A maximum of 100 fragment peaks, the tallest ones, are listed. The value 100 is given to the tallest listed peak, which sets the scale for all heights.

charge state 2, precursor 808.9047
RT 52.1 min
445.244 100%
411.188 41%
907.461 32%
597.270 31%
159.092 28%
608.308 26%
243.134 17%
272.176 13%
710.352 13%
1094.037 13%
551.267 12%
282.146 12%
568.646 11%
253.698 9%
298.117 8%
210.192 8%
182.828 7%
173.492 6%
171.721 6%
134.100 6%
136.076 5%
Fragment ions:
* 597.270 = y5
* 710.352 = y6
* 907.461 = b7
Shortlist: {"RTIFNC[+71.0371]TLFDMGK": "60%"}
Measured neutral mass: 1615.795 Da

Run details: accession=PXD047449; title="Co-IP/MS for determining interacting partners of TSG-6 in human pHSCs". Sample species: Homo sapiens. The sample: material: primary hepatic stellate cells; treatment: vehicle (PBS); time: 2 h; extract: anti-His tag co-immunoprecipitation. Protease for the digest: trypsin. Fragmentation by HCD; spectra measured on Orbitrap Fusion.